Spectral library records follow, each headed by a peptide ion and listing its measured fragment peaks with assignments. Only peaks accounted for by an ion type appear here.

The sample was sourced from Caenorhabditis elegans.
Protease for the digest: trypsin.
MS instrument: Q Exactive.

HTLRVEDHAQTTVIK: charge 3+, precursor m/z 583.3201
mz:129.10 | h:31 | assignment:y(1)-H2O
mz:130.09 | h:34 | assignment:y(1)-NH3
mz:147.11 | h:55 | assignment:y(1)
mz:200.10 | h:3 | assignment:int(AQ)
mz:239.11 | h:8 | assignment:b(2)
mz:242.18 | h:5 | assignment:y(2)-H2O
mz:260.20 | h:31 | assignment:y(2)
mz:417.22 | h:23 | assignment:b(7)-H2O(2+)
mz:426.22 | h:33 | assignment:b(7)(2+)
mz:494.75 | h:25 | assignment:b(8)(2+)
mz:506.77 | h:8 | assignment:y(9)(2+)
mz:530.27 | h:29 | assignment:b(9)(2+)
mz:561.37 | h:6 | assignment:y(5)
mz:577.32 | h:96 | assignment:precursor-H2O(3+)
mz:594.30 | h:52 | assignment:b(10)(2+)
mz:635.82 | h:36 | assignment:b(11)-H2O(2+)
mz:686.34 | h:100 | assignment:b(12)-H2O(2+)
mz:695.34 | h:27 | assignment:b(12)(2+)
mz:735.88 | h:54 | assignment:b(13)-H2O(2+)
mz:736.38 | h:55 | assignment:b(13)-H2O(2+) iso1
mz:760.45 | h:24 | assignment:y(7)
mz:801.42 | h:7 | assignment:b(14)(2+)
mz:805.95 | h:43 | assignment:y(14)(2+)
mz:851.44 | h:30 | assignment:b(7)
mz:897.51 | h:6 | assignment:y(8)
mz:988.49 | h:7 | assignment:b(8)
mz:1041.53 | h:7 | assignment:b(9)-H2O
mz:1059.54 | h:16 | assignment:b(9)
Probability correct: 99%

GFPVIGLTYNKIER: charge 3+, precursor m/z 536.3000
mz:120.08 | h:86 | assignment:imm F
mz:136.08 | h:90 | assignment:imm Y
mz:175.12 | h:26 | assignment:y(1)
mz:177.10 | h:69 | assignment:a(2)
mz:304.16 | h:6 | assignment:y(2)
mz:367.23 | h:6 | assignment:int(PVIG)
mz:462.25 | h:14 | assignment:y(7)(2+)
mz:468.27 | h:47 | assignment:y(12)(3+)
mz:518.79 | h:11 | assignment:y(8)(2+)
mz:545.34 | h:12 | assignment:y(4)
mz:547.30 | h:48 | assignment:y(9)(2+)
mz:603.85 | h:100 | assignment:y(10)(2+)
mz:653.38 | h:18 | assignment:y(11)(2+)
mz:653.88 | h:21 | assignment:y(11)(2+) iso1
mz:659.38 | h:15 | assignment:y(5)
mz:701.90 | h:23 | assignment:y(12)(2+)
mz:822.45 | h:19 | assignment:y(6)
mz:923.50 | h:36 | assignment:y(7)
mz:1036.58 | h:5 | assignment:y(8)
mz:1093.59 | h:29 | assignment:y(9)
mz:1206.68 | h:19 | assignment:y(10)
Probability correct: 99%

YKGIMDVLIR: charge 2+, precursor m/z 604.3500
mz:84.08 | h:31 | assignment:imm K-NH3
mz:86.10 | h:100 | assignment:imm L/I
mz:136.08 | h:31 | assignment:imm Y
mz:292.17 | h:22 | assignment:b(2)
mz:500.35 | h:16 | assignment:y(4)
mz:514.30 | h:6 | assignment:y(9)-NH3(2+)
mz:522.81 | h:25 | assignment:y(9)(2+)
mz:593.31 | h:3 | assignment:b(5)
mz:615.38 | h:9 | assignment:y(5)
mz:746.42 | h:24 | assignment:y(6)
mz:859.50 | h:7 | assignment:y(7)
mz:916.53 | h:87 | assignment:y(8)
Probability correct: 99%

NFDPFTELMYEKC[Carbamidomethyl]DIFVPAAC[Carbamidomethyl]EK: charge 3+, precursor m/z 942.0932
mz:234.12 | h:35 | assignment:a(2)
mz:240.13 | h:5 | assignment:int(PAA)
mz:245.09 | h:16 | assignment:b(2)-NH3
mz:258.14 | h:1 | assignment:y(2)-H2O
mz:262.12 | h:30 | assignment:b(2)
mz:338.16 | h:5 | assignment:y(6)(2+)
mz:359.14 | h:3 | assignment:b(3)-H2O
mz:360.12 | h:5 | assignment:b(3)-NH3
mz:377.15 | h:13 | assignment:b(3)
mz:389.15 | h:1 | assignment:int(C[Carbamidomethyl]DI)
mz:400.16 | h:3 | assignment:int(PAAC[Carbamidomethyl])
mz:436.19 | h:8 | assignment:y(3)
mz:475.22 | h:5 | assignment:int(PFTE)
mz:507.22 | h:8 | assignment:y(4)
mz:529.21 | h:7 | assignment:int(PAAC[Carbamidomethyl]E)
mz:578.26 | h:4 | assignment:y(5)
mz:657.30 | h:5 | assignment:y(6)-H2O
mz:675.31 | h:100 | assignment:y(6)
mz:774.38 | h:15 | assignment:y(7)
mz:921.45 | h:18 | assignment:y(8)
mz:1034.54 | h:4 | assignment:y(9)
mz:1102.50 | h:4 | assignment:y(18)(2+)
mz:1103.00 | h:7 | assignment:y(18)(2+) iso1
mz:1149.56 | h:4 | assignment:y(10)
mz:1216.04 | h:1 | assignment:y(20)-NH3(2+)
mz:1273.57 | h:1 | assignment:y(21)-NH3(2+)
mz:1309.59 | h:8 | assignment:y(11)
mz:1437.69 | h:4 | assignment:y(12)
mz:1566.73 | h:3 | assignment:y(13)
mz:1729.79 | h:3 | assignment:y(14)
mz:1860.82 | h:2 | assignment:y(15)
Probability correct: 99%